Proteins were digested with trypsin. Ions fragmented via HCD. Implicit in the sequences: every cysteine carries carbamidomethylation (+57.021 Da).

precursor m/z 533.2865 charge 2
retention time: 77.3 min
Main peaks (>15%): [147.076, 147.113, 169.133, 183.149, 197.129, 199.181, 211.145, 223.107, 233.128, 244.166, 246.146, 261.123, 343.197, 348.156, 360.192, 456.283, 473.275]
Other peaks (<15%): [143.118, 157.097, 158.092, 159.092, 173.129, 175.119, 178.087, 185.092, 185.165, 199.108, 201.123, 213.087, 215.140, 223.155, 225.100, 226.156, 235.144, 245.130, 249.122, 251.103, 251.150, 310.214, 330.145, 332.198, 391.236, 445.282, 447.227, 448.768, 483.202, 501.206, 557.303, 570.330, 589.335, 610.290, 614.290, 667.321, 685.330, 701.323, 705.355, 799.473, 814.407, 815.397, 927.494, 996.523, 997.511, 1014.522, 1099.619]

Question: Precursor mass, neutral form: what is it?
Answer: Multiplying (m/z − 1.00728) by 2 gives a neutral mass of 1064.558 Da.

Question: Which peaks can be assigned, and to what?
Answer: 147.076 (y1), 246.146 (y2), 343.197 (y3), 456.283 (y4), 251.103 (b2), 348.156 (b3), 610.290 (b5), 330.145 (b3-H2O), 705.355 (b6-H2O), 223.107 (a2), 310.214 (VLP internal), 360.192 (PYV internal), 447.227 (SPYV internal), 473.275 (PYVL internal), 570.330 (PYVLP internal)

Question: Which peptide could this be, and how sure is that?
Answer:
  YSPYVLPVQ [99%]

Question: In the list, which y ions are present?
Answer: y1, y2, y3 and y4.